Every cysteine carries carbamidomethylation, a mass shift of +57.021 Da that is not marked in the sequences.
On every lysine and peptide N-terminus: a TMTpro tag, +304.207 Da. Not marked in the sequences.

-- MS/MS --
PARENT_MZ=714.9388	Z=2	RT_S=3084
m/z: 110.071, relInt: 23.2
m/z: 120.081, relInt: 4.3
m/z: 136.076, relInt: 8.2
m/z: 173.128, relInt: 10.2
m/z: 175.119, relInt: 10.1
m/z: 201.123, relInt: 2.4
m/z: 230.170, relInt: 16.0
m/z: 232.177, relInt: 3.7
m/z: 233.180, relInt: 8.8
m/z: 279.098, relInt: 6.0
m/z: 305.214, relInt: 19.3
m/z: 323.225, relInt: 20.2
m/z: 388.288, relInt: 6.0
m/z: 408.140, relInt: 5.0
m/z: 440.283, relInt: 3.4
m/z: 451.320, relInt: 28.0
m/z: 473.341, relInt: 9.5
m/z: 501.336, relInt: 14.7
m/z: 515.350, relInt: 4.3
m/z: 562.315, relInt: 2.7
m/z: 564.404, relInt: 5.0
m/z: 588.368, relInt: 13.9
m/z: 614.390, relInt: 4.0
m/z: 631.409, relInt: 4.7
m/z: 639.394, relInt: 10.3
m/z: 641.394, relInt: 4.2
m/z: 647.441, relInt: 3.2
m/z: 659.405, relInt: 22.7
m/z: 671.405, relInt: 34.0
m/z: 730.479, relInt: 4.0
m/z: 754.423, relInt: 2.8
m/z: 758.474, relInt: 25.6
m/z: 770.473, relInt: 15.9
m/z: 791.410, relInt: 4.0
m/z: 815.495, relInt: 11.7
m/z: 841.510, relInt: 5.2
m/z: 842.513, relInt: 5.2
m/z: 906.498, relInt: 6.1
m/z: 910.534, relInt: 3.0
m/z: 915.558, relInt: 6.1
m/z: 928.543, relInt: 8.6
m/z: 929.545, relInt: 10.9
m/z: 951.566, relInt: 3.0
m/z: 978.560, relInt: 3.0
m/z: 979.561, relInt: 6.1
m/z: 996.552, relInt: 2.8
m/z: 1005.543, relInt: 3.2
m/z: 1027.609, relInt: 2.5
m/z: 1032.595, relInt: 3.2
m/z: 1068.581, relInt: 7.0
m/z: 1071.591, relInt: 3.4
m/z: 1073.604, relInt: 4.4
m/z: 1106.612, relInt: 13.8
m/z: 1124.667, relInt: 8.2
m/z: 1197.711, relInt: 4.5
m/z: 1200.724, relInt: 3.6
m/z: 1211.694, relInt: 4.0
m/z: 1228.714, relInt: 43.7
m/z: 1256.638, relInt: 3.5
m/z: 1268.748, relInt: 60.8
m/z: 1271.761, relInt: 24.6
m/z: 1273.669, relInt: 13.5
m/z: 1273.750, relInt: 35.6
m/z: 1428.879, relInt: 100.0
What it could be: {"PVSAVGYK": "99%"}
Formula: C54[13C]14H111N11[15N]4O17
Matched intensity: 45%
Bond coverage: 7 of 7
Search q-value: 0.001
From protein: Kinesin-like protein (Kif3b, A0ABK0LAF7)
Position in protein: 629-636
Taxon: Rattus norvegicus
Peak labels: 451.320 [y1+], 671.405 [y3+], 770.473 [y4+], 841.510 [y5+], 928.543 [y6+], 1027.609 [y7+], 501.336 [b2+], 588.368 [b3+], 659.405 [b4+], 758.474 [b5+], 815.495 [b6+], 978.560 [b7+], 910.534 [y6-H2O+], 641.394 [b4-H2O+], 473.341 [a2+], 631.409 [a4+], 730.479 [a5+], 1428.879 [precursor+], 136.076 [immonium Y], 305.214 [whole tag], 842.513 [y5+ M+1]

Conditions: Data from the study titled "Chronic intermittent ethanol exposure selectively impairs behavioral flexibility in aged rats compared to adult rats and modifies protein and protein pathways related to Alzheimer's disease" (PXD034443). Sample origin: Rattus norvegicus. Recorded for this sample: material: hippocampus; time: young adult (8 weeks old at start); tmt mix: ethanol gavage and water gavage rats; fraction: 14. For digestion, trypsin was used. MS used: Q Exactive HF.